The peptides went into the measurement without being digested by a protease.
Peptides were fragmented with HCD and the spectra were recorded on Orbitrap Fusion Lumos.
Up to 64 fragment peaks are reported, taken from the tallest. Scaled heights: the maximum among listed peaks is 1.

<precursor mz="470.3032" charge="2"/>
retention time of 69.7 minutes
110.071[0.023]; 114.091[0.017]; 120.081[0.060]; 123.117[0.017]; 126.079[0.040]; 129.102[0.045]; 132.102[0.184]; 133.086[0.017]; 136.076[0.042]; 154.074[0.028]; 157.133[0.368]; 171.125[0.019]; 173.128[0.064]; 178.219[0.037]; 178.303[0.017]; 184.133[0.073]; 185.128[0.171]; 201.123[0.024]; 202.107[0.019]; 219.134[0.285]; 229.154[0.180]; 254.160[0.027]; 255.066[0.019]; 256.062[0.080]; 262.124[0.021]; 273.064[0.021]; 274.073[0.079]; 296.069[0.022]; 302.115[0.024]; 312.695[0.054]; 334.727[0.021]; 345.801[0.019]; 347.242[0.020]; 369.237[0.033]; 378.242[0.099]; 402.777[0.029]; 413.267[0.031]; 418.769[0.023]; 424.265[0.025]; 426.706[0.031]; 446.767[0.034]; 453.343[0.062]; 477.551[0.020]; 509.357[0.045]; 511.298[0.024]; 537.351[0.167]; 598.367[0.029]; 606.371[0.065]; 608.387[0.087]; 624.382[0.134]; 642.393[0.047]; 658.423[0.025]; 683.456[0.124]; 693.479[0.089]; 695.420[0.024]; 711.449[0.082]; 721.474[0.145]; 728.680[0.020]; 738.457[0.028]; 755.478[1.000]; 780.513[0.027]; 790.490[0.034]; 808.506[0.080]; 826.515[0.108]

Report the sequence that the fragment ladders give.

In neutral form, the 2+ precursor at m/z 470.3032 has a mass of 938.592 Da.

Take water plus a proton (19.018) as the start and read the y series from the C-terminus:
y1 132.102: +113.084 = L/I
y2 219.134: +87.032 = S
y 658.423: +439.289 = unidentified residues
y 755.478: +97.055 = P
y 826.515: +71.037 = A
Delta (MH+ - last y): 113.08 = L/I

In the b series, reading runs from the N-terminus and begins at a proton (1.007):
b2 185.128: +184.121 = a gap that may be A + L/I (this step gives no order)
b 608.387: +423.259 = unidentified residues
b 721.474: +113.087 = L/I
b 808.506: +87.032 = S
The last b ion falls 113.08 short of MH+ minus water, which corresponds to L/I

Joining the ladders at b 608.387 and y 658.423: 326.20 = unidentified residues

The steps fix LAP<gap 326.20>LSL, where a mass stands for residues that they leave open. Read L as L or I.

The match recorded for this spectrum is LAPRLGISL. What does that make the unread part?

326.20: RLG, 326.207 by calculation
Calculated mass 938.591 Da; observed 938.592 Da.

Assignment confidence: high
Ions assigned:
755.478 y7
157.133 a2
219.134 y2
132.102 y1
185.128 b2
537.351 PRLGI internal
721.474 b7
624.382 PRLGIS internal
826.515 y8
378.242 y7^2
693.479 a7
608.387 b6
808.506 b8
790.490 b8-H2O
369.237 y7-H2O^2
738.457 y7-NH3
780.513 a8
254.160 PR internal
658.423 y6
424.265 PRLG internal
201.123 y2-H2O
114.091 y1-H2O